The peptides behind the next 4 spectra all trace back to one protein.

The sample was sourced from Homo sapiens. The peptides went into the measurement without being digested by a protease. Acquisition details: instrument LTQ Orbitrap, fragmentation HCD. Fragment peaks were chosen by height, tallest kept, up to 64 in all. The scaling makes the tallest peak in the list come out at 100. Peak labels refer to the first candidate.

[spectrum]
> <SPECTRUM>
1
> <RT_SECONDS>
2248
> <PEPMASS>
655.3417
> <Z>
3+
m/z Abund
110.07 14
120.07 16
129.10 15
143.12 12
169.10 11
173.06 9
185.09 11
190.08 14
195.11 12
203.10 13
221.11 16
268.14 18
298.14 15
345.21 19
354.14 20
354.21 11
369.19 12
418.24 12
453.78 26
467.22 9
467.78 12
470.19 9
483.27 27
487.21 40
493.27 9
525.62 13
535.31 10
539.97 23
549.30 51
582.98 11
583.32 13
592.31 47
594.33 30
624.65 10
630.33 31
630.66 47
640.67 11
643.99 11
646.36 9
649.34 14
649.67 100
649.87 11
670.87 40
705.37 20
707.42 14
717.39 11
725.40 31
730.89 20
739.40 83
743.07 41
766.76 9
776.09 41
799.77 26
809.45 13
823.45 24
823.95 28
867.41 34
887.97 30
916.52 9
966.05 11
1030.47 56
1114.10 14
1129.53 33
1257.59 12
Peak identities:
y2 190.08
y5 487.21
y8 867.41
y9 1030.47
y10 1129.53
y11 1257.59
b2 268.14
b3 369.19
b5 594.33
b6 707.42
b6^2 354.21
b7^2 418.24
b8^2 467.78
b9^2 549.30
b11^2 670.87
b12^2 739.40
b14^2 823.45
b15^2 887.97
y2-NH3 173.06
y5-NH3 470.19
b6-H2O^2 345.21
b8-H2O 916.52
b12-NH3^2 730.89
p-H2O^3 649.34
p-NH3^3 649.67
int PA 169.10
int PAE 298.14
immonium H 110.07
b14^2 13C 823.95
Peptide candidates:
1. [Gln->pyro-Glu]-QRTPKIQVYSRHPAENG | very high

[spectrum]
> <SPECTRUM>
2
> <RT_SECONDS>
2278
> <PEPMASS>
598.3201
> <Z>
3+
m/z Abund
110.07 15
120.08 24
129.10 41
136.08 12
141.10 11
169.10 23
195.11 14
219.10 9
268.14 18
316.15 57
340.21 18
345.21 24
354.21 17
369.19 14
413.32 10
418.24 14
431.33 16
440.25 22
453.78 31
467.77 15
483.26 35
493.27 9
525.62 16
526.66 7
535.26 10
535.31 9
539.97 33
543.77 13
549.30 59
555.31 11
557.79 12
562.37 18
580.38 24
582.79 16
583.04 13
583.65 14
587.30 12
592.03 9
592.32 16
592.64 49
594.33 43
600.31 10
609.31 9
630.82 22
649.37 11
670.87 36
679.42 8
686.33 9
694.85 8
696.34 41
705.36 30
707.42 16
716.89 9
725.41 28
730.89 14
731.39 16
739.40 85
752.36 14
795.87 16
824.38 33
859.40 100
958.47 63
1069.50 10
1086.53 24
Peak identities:
y2 219.10
y3 316.15
y5 609.31
y6 696.34
y7 859.40
y8 958.47
y9 1086.53
y9^2 543.77
y10^2 600.31
b2 268.14
b3 369.19
b5 594.33
b6 707.42
b6^2 354.21
b7^2 418.24
b8^2 467.77
b11^2 670.87
b12^2 739.40
y9-NH3 1069.50
y9-NH3^2 535.26
b6-H2O^2 345.21
b12-NH3^2 730.89
a6 679.42
p-H2O^3 592.32
p-NH3^3 592.64
int PA-CO 141.10
int PA 169.10
immonium H 110.07
immonium Y 136.08
b12-NH3^2 13C 731.39
Peptide candidates:
1. [Gln->pyro-Glu]-QRTPKIQVYSRHPAE | very high

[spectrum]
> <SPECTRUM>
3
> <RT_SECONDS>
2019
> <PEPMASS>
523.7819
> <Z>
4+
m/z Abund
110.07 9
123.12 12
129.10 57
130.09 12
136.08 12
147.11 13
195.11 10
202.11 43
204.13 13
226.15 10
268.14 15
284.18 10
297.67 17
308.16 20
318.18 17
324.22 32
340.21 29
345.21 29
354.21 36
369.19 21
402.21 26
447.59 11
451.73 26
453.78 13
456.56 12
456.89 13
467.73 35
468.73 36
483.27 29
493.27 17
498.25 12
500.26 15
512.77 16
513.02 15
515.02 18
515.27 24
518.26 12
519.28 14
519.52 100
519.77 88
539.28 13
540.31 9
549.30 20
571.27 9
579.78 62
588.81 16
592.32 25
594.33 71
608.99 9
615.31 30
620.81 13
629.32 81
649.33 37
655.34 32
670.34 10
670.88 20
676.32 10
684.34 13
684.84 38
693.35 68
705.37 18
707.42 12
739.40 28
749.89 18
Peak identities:
y1 147.11
y2 204.13
y3 318.18
y5 518.26
y6 615.31
y6^2 308.16
y9^2 498.25
y10^2 579.78
y11^2 629.32
y12^2 693.35
y13^2 749.89
y13^3 500.26
y16^3 608.99
b2 268.14
b3 369.19
b5 594.33
b5^2 297.67
b6 707.42
b6^2 354.21
b11^2 670.88
b11^3 447.59
b12^2 739.40
b12^3 493.27
b15^3 592.32
b17^3 649.33
y1-H2O 129.10
y1-NH3 130.09
y10-NH3^2 571.27
y11-NH3^2 620.81
y12-H2O^2 684.34
y12-NH3^2 684.84
b6-H2O^2 345.21
b9-H2O^2 540.31
p-H2O^4 519.28
p-NH3^4 519.52
int PK 226.15
immonium H 110.07
immonium Y 136.08
p-NH3^4 13C 519.77
Peptide candidates:
1. [Gln->pyro-Glu]-QRTPKIQVYSRHPAENGK | very high

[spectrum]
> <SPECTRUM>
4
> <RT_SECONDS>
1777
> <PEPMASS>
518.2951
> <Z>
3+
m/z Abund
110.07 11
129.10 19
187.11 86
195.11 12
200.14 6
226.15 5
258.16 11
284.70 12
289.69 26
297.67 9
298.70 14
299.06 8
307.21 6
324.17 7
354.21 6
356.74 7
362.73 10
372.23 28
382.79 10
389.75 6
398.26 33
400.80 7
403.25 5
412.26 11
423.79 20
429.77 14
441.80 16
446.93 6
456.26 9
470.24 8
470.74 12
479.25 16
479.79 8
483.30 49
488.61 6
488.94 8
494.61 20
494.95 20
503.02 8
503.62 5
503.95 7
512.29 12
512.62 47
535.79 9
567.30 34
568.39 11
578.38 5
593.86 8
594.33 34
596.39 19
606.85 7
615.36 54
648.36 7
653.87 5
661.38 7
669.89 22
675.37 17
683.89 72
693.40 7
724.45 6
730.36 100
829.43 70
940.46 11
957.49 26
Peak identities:
y2 187.11
y3 324.17
y5 567.30
y6 730.36
y7 829.43
y8 957.49
y8^2 479.25
y9^2 535.79
y11^2 648.36
b2 258.16
b4 483.30
b5 596.39
b5^2 298.70
b6 724.45
b6^2 362.73
b7^2 412.26
b10^2 615.36
b11^2 683.89
y8-NH3 940.46
y8-H2O^2 470.24
y8-NH3^2 470.74
b5-H2O 578.38
b5-H2O^2 289.69
b6-NH3^2 354.21
b7-H2O^2 403.25
b10-NH3^2 606.85
b11-NH3^2 675.37
a5 568.39
p-H2O^3 512.29
p-NH3^3 512.62
int PK 226.15
immonium H 110.07
Peptide candidates:
1. RTPKIQVYSRHPA | very high

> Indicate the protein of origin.
Beta-2-microglobulin (B2M, P61769).

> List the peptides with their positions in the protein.
QRTPKIQVYSRHPAE (22-36), QRTPKIQVYSRHPAENG (22-38), QRTPKIQVYSRHPAENGK (22-39), RTPKIQVYSRHPA (23-35).

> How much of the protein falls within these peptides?
18 of 119 residues covered (15%).